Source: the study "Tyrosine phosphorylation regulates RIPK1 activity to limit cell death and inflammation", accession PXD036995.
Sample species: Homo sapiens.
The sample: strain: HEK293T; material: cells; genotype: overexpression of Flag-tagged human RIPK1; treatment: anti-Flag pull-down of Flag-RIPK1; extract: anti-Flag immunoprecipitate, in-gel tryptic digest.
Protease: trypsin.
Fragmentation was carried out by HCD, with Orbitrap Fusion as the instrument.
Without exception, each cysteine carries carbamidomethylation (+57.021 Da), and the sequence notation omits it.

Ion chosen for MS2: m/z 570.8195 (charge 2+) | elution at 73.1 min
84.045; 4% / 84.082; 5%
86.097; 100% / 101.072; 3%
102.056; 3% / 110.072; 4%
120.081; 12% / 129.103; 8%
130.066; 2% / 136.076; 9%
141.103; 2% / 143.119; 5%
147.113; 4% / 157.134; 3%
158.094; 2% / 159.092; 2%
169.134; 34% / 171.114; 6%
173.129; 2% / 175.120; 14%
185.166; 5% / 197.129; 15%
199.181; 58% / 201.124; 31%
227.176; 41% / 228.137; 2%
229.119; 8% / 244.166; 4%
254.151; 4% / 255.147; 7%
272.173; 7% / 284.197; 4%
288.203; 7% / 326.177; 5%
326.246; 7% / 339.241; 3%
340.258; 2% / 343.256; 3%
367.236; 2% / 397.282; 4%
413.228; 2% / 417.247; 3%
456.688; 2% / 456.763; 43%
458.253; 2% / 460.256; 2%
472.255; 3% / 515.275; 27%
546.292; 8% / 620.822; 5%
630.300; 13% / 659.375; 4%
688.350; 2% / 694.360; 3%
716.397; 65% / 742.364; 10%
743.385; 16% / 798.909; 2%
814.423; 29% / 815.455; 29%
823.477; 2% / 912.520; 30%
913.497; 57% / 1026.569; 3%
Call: DLPVGLEELR
Match probability: 99%
Modified residues: none
Error: +5.1 ppm
Cleavages seen: 8 of 9
Precursor neutral mass: 1139.624 Da
Residues whose order the peaks leave open: D1-L2
Annotation: imm L/I (86.10) | y6 (716.40) | y8++ (456.76) | internal-PV-CO (169.13) | a2 (201.12) | y8 (912.52) | internal-PV (197.13) | y1 (175.12) | b2 (229.12) | y4 (546.29) | y2 (288.20) | internal-GL (171.11) | internal-GL-CO (143.12) | b3 (326.18) | y5 (659.38) | imm E-H2O (84.05) | internal-PVG (254.15) | imm E (102.06) | y3 (417.25) | internal-LPVG (367.24) | y1-NH3 (158.09)